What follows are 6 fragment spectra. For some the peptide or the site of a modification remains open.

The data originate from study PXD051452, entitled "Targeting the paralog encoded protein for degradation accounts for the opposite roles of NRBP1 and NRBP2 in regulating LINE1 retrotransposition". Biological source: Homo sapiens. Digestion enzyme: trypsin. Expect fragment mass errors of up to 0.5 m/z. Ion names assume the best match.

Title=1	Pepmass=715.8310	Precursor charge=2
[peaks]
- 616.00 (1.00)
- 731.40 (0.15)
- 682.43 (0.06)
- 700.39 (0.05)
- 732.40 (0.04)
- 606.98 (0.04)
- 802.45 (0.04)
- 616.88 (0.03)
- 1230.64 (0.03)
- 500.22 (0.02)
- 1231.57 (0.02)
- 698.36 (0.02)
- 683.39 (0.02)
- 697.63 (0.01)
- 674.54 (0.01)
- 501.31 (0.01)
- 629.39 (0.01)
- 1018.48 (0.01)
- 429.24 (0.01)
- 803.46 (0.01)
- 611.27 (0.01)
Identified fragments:
731.40,y6
802.45,y7 +A
1230.64,y11
616.00,y11++
500.22,b5
629.39,b6 +E
700.39,b7 +A
606.98,y11-H2O++
682.43,b7-H2O
732.40,y6 13C
803.46,y7 13C
1231.57,y11 13C
Assignment: TVPDSEAPPGW[Trp->Kynurenin]DR, 0.35

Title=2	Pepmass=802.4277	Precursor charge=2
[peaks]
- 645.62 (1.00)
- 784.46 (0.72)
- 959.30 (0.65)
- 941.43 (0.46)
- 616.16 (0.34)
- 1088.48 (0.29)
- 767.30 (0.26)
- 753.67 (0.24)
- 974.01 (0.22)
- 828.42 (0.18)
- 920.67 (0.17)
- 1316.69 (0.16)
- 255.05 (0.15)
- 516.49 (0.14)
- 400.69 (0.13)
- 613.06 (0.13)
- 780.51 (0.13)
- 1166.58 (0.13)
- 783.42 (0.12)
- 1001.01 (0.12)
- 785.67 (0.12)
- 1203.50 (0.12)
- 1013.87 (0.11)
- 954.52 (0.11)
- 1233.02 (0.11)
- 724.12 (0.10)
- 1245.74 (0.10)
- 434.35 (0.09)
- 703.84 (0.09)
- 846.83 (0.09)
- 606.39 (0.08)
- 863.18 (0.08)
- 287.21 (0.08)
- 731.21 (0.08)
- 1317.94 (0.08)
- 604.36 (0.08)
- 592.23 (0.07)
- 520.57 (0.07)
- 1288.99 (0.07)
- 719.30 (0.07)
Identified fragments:
645.62,y5
1088.48,y9
287.21,b2 +[Delta:H(2)C(2)]-LF
959.30,b8
1316.69,b11 +PFI
613.06,b5-H2O
828.42,b7-H2O
941.43,b8-H2O
1203.50,b10 or y10
Assignment: [Delta:H(2)C(2)]-LFNDDNTIPFIIR, 0.85
Modifications: an acetaldehyde adduct on the N-terminus | Matched intensity: 41% | Organism: Homo sapiens

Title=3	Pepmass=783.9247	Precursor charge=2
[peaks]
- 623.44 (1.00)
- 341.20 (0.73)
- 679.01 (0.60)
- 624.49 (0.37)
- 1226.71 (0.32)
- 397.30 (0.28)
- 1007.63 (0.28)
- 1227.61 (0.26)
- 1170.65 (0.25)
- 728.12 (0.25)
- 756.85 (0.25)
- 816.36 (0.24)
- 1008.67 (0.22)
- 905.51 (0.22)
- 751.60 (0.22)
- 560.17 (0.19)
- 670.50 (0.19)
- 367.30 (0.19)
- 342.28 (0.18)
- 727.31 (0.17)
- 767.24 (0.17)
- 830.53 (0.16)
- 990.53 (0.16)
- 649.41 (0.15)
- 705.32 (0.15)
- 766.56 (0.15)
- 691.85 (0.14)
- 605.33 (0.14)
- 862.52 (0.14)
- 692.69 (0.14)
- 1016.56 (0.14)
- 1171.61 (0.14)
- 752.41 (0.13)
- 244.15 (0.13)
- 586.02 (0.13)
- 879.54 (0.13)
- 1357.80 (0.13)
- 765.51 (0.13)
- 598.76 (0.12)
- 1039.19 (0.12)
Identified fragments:
244.15,y2 +PK
341.20,y3 +P
623.44,y6 +PGQ
751.60,y7 +K
879.54,y8 +Q
1007.63,y9 +Q
560.17,b4
816.36,b6 +QQ
1226.71,b10
862.52,y8-NH3
990.53,y9-NH3
670.50,b5-H2O
624.49,y6 13C
752.41,y7 13C
1008.67,y9 13C
1227.61,b10 13C
Assignment: [Delta:H(2)C(2)]-LSWFQQKPGQPPK, 0.60

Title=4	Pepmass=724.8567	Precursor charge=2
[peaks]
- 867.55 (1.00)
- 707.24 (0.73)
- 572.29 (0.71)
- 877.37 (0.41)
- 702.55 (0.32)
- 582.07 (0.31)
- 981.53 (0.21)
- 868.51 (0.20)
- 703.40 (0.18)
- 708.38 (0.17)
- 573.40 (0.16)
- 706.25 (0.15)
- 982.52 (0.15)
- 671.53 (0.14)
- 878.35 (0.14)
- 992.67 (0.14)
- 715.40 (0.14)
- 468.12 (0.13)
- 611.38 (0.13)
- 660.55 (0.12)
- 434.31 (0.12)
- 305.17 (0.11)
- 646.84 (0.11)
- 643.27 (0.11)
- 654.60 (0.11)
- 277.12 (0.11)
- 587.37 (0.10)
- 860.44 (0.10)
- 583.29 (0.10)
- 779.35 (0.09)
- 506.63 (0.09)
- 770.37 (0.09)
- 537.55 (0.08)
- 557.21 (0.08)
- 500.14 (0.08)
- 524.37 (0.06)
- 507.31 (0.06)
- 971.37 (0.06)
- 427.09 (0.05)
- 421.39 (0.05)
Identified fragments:
572.29,y5
671.53,y6 +V
770.37,y7 +V
867.55,y8 +P
434.31,y8++
981.53,y9 +N
305.17,b2 +[Acetyl]-DF
468.12,b3 +Y
582.07,b4 +N
877.37,b7 +PVV
860.44,b7-NH3
277.12,a2
573.40,y5 13C
868.51,y8 13C
878.35,b7 13C
982.52,y9 13C
Assignment: [Acetyl]-DFYNPVVPEAQK, 0.85
Modifications: acetylation on the N-terminus | Matched intensity: 55% | Organism: Homo sapiens

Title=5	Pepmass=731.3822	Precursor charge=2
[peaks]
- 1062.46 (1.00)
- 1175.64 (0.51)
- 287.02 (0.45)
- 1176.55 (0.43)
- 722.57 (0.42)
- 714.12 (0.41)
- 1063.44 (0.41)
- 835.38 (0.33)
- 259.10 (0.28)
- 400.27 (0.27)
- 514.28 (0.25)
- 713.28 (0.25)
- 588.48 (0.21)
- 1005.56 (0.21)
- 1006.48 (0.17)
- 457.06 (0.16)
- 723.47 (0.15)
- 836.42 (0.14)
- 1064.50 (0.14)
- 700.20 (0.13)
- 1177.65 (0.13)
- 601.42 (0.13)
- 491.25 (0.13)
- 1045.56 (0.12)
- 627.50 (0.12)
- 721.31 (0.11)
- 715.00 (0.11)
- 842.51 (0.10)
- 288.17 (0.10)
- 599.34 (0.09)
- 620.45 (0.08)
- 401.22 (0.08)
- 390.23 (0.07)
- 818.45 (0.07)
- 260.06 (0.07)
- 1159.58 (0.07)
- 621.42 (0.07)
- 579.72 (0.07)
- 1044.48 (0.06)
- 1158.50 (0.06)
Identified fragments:
390.23,y3 +NEK
491.25,y4 +T
620.45,y5 +E
721.31,y6 +T
835.38,y7 +N
1005.56,y9 +GL
1062.46,y10 +G
1175.64,y11 +I
588.48,y11++
287.02,b2 +[Delta:H(2)C(2)]-LF
400.27,b3 +I
514.28,b5 +GG
627.50,b6 +L
842.51,b8 +NT
818.45,y7-NH3
1044.48,y10-H2O
1045.56,y10-NH3
1158.50,y11-NH3
599.34,a6
259.10,a2 or y2-NH3
722.57,precursor-H2O++
401.22,b3 13C
836.42,y7 13C
1006.48,y9 13C
1063.44,y10 13C
1176.55,y11 13C
Assignment: [Delta:H(2)C(2)]-LFIGGLNTETNEK, 0.85
Modifications: an acetaldehyde adduct on the N-terminus | Matched intensity: 76%

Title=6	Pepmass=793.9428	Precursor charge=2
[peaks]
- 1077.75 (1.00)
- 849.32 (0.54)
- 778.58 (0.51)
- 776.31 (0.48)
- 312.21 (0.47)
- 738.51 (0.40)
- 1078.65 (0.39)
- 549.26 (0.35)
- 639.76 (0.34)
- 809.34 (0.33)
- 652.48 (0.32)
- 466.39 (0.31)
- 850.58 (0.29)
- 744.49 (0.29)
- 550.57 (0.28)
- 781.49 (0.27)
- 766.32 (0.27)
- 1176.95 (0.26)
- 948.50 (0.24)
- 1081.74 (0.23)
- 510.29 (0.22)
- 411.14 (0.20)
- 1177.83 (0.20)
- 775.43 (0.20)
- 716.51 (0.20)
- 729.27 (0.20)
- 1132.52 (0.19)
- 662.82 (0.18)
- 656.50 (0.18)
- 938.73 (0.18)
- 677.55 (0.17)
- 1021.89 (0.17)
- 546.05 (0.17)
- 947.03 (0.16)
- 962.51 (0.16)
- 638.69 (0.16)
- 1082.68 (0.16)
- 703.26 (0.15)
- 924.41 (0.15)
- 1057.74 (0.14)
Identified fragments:
549.26,y5
677.55,y6 +K
778.58,y7 +T
849.32,y8 +A
948.50,y9 +V
1077.75,y10 +E
638.69,y12++ +VV
716.51,y14++ +GV
312.21,b3 +[Delta:H(2)C(2)]-EGV
411.14,b4 +V
510.29,b5 +V
738.51,b7 +EV
809.34,b8 +A
781.49,a8
1078.65,y10 13C
Assignment: [Delta:H(2)C(2)]-EGVVVEVATKPAAYK, 0.90
Modifications: an acetaldehyde adduct on the N-terminus | Matched intensity: 49% | Organism: Homo sapiens